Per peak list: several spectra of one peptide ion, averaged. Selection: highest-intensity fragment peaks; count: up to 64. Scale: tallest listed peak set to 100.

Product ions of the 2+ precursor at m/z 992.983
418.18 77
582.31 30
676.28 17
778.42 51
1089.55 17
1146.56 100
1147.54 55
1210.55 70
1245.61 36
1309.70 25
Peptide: EGNFDLVGNNM[Oxidation]PVFFIR
Estimated probability: 90%
Modifications: oxidation on M11
Molecular formula: C90H133N23O26S
Calculated monoisotopic mass: 1983.9513 Da
Share of listed intensity explained: 57%
Bond coverage: 4 of 16
Protein: Catalase isozyme 1 (CAT1, P18122)
Residues: 130-146
Protein's organism: Zea mays
Residues the ladder does not order: E1-L6, G8-M11, P12-V13, F14-R17
Peak assignments: 418.18 is y3-NH3 | 1210.55 is y10 | 778.42 is y6 | 582.31 is y4 | 1309.70 is y11 | 676.28 is b6

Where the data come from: Sample organism: Zea mays. The fragmentation method was HCD. Expect fragment mass errors of up to 0.5 m/z.